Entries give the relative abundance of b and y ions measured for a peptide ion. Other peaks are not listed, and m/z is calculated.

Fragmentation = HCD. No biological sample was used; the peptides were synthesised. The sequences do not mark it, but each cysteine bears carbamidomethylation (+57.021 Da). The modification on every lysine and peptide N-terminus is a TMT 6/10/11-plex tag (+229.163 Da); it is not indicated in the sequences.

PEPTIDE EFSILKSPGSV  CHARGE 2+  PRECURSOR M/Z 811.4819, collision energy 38
205.12=50 y(2); 359.21=750 b(1); 446.22=110 y(5); 506.28=350 b(2); 588.87=940 b(6)++; 593.31=670 b(3); 632.39=1000 b(7)++; 706.40=560 b(4); 709.43=260 b(9)++; 752.94=270 b(10)++;
803.48=360 y(6); 819.48=550 b(5); 916.57=300 y(7); 1029.65=110 y(8); 1116.68=180 y(9); 1176.74=80 b(6); 1263.75=200 y(10)

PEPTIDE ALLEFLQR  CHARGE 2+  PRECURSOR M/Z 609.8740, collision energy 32
175.12=720 y(1); 301.21=410 b(1); 303.18=70 y(2); 414.29=330 b(2); 416.26=60 y(3); 527.38=280 b(3); 563.33=540 y(4); 656.42=1000 b(4); 692.37=170 y(5); 803.49=890 b(5);
805.46=300 y(6); 916.57=580 b(6); 918.54=420 y(7); 1044.63=340 b(7)

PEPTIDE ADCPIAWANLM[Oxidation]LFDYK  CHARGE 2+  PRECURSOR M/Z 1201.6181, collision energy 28
301.21=108 b(1); 376.28=297 y(1); 416.23=729 b(2); 539.34=1000 y(2); 576.26=378 b(3); 654.37=189 y(3); 673.32=27 b(4); 786.40=324 b(5); 801.43=162 y(4); 857.44=351 b(6);
914.52=135 y(5); 1043.52=216 b(7); 1061.55=54 y(6); 1114.56=135 b(8); 1228.60=54 b(9); 1288.68=81 y(8); 1341.68=54 b(10); 1359.72=81 y(9); 1545.80=54 y(10); 1616.83=54 y(11);
1863.90=27 b(14)

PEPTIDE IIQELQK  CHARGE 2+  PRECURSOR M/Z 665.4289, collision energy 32
343.25=1000 b(1); 376.28=450 y(1); 456.34=550 b(2); 504.33=340 y(2); 584.40=330 b(3); 617.42=460 y(3); 713.44=490 b(4); 746.46=330 y(4); 826.52=260 b(5); 874.52=550 y(5);
954.58=250 b(6); 987.60=910 y(6)

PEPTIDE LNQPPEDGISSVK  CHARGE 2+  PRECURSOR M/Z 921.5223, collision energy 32
343.25=300 b(1); 376.28=380 y(1); 457.30=410 b(2); 475.34=120 y(2); 562.38=130 y(3); 580.82=30 y(9)++; 585.36=1000 b(3); 629.35=320 y(10)++; 649.41=230 y(4); 682.41=80 b(4);
762.49=30 y(5); 819.51=510 y(6); 908.50=50 b(6); 934.54=100 y(7); 1023.53=260 b(7); 1063.58=30 y(8); 1080.55=40 b(8); 1160.64=160 y(9); 1193.64=40 b(9); 1257.69=520 y(10);
1280.67=20 b(10); 1367.70=40 b(11); 1385.75=20 y(11); 1466.77=30 b(12); 1499.79=60 y(12)

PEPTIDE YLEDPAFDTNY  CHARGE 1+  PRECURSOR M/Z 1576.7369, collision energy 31
393.23=140 b(1); 506.32=100 b(2); 635.36=150 b(3); 750.39=1000 b(4); 827.36=30 y(7); 847.44=40 b(5); 918.48=120 b(6); 1065.55=70 b(7); 1180.57=150 b(8); 1281.62=30 b(9);
1395.66=30 b(10)

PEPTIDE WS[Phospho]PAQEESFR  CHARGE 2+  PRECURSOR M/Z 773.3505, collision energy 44
175.12=1000 y(1); 322.19=170 y(2); 409.22=570 y(3); 416.25=460 b(1); 538.26=280 y(4); 583.25=40 b(2); 667.30=60 y(5); 751.34=60 b(4); 795.36=50 y(6); 866.40=70 y(7);
963.45=420 y(8)

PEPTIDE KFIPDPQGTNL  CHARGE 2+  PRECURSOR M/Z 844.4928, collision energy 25
246.14=70 y(2); 347.19=20 y(3); 404.21=20 y(4); 530.33=1000 b(5)++; 532.27=10 y(5); 578.86=20 b(6)++; 587.43=70 b(1); 629.33=660 y(6); 642.89=220 b(7)++; 671.40=130 b(8)++;
721.92=280 b(9)++; 734.50=70 b(2); 744.35=10 y(7); 778.95=270 b(10)++; 841.41=230 y(8); 847.58=400 b(3); 954.49=10 y(9); 1059.66=430 b(5); 1284.77=30 b(7); 1341.79=20 b(8);
1442.84=10 b(9)

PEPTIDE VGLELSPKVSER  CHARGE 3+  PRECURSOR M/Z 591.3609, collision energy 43
175.12=770 y(1); 304.16=50 y(2); 329.24=280 b(1); 386.26=850 b(2); 391.19=110 y(3); 472.79=80 y(6)++; 490.26=120 y(4); 499.34=540 b(3); 516.31=50 y(7)++; 572.85=60 y(8)++;
628.39=1000 b(4); 637.37=20 y(9)++; 641.91=50 b(8)++; 722.42=60 y(11)++; 741.47=200 b(5); 799.48=20 b(11)++; 828.50=190 b(6); 944.57=170 y(6); 1031.60=150 y(7); 1144.69=100 y(8);
1273.73=70 y(9); 1443.84=100 y(11)

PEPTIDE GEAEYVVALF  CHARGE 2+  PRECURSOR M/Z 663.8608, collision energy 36
166.09=60 y(1); 279.17=60 y(2); 416.23=30 b(2); 487.27=30 b(3); 616.31=450 b(4); 779.38=1000 b(5); 878.45=830 b(6); 977.51=210 b(7); 1048.55=110 b(8)